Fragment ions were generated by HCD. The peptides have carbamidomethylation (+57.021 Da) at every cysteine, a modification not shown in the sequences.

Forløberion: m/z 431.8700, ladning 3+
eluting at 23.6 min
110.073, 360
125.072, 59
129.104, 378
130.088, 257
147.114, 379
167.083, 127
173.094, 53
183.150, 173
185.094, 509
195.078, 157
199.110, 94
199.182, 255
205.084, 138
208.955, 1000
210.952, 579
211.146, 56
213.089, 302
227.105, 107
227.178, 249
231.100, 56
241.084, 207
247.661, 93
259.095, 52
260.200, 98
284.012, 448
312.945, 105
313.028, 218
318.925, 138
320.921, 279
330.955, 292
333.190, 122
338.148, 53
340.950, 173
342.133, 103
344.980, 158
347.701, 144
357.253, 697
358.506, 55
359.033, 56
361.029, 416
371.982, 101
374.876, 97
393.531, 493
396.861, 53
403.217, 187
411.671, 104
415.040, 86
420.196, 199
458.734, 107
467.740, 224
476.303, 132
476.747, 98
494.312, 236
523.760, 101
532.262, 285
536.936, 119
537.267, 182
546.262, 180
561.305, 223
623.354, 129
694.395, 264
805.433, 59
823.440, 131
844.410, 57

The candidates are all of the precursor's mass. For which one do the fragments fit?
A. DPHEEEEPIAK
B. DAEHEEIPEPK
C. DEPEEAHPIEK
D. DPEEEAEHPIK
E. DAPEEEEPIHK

The answer is D, DPEEEAEHPIK. b and y ion matches: 2 for A, 1 for B, 7 for C, 12 for D and 4 for E.

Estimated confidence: 0.99
Assigned peaks:
147.11,y1
260.20,y2
357.25,y3
494.31,y4
247.66,y4(2+)
623.35,y5
694.40,y6
347.70,y6(2+)
823.44,y7
476.75,y8(2+)
393.53,y10(3+)
213.09,b2
342.13,b3
129.10,y1-H2O
130.09,y1-NH3
476.30,y4-H2O
805.43,y7-H2O
403.22,y7-H2O(2+)
467.74,y8-H2O(2+)
532.26,y9-H2O(2+)
195.08,b2-H2O
185.09,a2
338.15,int AEH
110.07,H immonium